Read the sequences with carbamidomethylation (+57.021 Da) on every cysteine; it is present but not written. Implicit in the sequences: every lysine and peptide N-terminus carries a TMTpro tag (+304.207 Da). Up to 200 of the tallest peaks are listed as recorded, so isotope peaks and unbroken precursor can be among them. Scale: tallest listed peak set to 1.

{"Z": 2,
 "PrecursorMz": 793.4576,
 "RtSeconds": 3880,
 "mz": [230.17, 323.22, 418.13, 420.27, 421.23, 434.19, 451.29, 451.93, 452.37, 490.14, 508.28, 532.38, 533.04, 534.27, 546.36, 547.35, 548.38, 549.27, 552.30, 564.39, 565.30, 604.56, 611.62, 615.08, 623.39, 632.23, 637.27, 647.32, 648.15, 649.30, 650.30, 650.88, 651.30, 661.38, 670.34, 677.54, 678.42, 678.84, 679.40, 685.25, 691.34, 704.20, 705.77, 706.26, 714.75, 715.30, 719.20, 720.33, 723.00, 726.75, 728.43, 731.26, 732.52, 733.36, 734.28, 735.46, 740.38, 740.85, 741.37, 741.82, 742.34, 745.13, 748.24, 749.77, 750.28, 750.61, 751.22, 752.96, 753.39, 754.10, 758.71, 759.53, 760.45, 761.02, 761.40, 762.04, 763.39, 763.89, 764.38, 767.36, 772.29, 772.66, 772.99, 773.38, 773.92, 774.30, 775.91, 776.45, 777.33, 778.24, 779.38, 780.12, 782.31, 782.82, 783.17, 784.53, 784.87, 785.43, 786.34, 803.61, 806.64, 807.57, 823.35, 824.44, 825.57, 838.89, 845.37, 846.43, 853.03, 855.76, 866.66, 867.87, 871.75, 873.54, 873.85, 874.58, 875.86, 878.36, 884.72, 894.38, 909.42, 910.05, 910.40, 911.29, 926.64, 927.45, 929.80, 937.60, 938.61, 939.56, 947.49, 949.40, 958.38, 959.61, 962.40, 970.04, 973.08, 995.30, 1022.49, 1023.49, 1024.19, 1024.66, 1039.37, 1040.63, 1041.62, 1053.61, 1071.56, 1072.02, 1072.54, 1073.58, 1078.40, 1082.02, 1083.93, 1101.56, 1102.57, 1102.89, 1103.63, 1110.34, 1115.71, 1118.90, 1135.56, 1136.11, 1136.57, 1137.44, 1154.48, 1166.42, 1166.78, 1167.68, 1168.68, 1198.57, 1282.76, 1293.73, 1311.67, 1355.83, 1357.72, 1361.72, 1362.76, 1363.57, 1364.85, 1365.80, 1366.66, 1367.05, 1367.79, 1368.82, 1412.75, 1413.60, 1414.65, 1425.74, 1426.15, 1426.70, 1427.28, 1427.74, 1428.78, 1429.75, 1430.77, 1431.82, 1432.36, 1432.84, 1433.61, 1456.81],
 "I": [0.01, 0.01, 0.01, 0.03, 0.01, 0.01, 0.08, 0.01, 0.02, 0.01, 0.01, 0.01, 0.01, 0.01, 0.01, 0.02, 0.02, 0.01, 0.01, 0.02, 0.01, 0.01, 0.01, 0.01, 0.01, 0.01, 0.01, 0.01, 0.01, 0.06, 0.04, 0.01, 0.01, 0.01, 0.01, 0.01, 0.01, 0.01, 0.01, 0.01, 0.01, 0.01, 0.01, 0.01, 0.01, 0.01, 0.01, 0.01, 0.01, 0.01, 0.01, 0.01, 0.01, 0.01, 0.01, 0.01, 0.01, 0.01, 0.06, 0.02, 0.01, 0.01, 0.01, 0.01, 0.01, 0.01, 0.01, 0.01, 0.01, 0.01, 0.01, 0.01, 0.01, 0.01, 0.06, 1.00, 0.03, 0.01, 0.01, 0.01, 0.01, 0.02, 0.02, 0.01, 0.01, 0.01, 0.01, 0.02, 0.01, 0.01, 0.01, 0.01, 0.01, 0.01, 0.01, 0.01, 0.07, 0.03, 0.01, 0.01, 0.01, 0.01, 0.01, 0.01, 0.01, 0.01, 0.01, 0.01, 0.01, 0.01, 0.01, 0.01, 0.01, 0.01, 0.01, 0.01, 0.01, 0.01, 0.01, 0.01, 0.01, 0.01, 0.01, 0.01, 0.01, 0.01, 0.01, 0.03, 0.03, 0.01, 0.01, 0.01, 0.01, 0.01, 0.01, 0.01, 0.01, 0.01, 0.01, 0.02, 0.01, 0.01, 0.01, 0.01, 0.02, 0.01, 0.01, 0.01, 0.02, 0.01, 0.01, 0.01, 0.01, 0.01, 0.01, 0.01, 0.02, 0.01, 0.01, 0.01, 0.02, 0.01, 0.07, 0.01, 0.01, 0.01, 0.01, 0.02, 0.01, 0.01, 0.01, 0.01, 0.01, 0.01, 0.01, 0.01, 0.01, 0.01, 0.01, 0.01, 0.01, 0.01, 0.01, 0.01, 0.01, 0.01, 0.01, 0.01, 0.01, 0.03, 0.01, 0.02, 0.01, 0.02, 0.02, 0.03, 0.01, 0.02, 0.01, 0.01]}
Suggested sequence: DLNLM[+15.9949]DIK
P(correct): 0.60
Measured neutral mass: 1584.901 Da
Peak annotations:
ion	m/z
b1	420.27
b1+i	421.23
y1	451.29
y2-NH3	547.35
y2	564.39
y2+i	565.30
b7	1135.56

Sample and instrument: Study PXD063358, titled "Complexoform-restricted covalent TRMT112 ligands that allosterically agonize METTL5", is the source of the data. Biological source: Homo sapiens. The sample: strain: Ramos; material: cells; extract: streptavidin enrichment of probe-labelled proteins (protein-directed ABPP); method: TMT multiplex, MS3, Orbitrap; multiplexed conditions: DMSO or competitors FWG-1A, FWG-1B, FWG-2A, FWG-2B (50 µM, 3 h) followed by alkyne probes FWG-3A, FWG-3B, FWG-4A, FWG-4B (10 µM, 1 h); fraction: 06. Protein cleavage by trypsin. MS/MS fragmentation: CID. Expect fragment mass errors of up to 0.5 m/z.